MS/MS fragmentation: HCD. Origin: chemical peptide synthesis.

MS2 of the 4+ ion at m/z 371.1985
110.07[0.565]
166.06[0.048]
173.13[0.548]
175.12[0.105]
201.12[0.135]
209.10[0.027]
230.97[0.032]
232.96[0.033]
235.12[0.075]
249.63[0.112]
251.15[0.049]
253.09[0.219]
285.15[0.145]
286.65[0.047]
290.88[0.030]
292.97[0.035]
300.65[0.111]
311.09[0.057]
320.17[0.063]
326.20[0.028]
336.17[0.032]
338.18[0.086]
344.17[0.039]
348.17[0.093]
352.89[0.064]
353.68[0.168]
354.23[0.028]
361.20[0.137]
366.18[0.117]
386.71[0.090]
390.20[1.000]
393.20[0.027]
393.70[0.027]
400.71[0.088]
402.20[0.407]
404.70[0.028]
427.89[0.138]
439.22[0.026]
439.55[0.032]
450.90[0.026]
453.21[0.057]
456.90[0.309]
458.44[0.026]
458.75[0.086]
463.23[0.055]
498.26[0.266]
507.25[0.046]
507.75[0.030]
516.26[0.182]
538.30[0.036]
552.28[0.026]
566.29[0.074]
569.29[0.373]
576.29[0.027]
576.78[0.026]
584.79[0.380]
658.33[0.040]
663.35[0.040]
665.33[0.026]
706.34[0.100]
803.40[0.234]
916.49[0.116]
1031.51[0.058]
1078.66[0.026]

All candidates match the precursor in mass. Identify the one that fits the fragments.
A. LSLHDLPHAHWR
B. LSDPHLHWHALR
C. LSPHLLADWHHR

Answer: A (LSLHDLPHAHWR). b and y ions with a match: 19 for A, 6 for B and 4 for C.

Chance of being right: 0.99
Annotated peaks:
  110.07 immonium H
  173.13 a2
  175.12 y1
  201.12 b2
  209.10 internal-HA
  235.12 internal-PH
  249.63 y3++
  251.15 internal-LH
  253.09 internal-HD
  285.15 y4++
  320.17 internal-SLH-H2O
  338.18 internal-SLH
  344.17 y2-NH3
  353.68 y5++
  361.20 y2
  366.18 internal-LHD
  390.20 y9+++
  402.20 y6++
  427.89 y10+++
  453.21 internal-SLHD
  456.90 y11+++
  458.75 y7++
  463.23 internal-HDLP
  498.26 y3
  507.25 y8-H2O++
  507.75 y8-NH3++
  516.26 y8++
  538.30 a5
  566.29 b5
  569.29 y4
  584.79 y9++
  803.40 y6
  916.49 y7
  1031.51 y8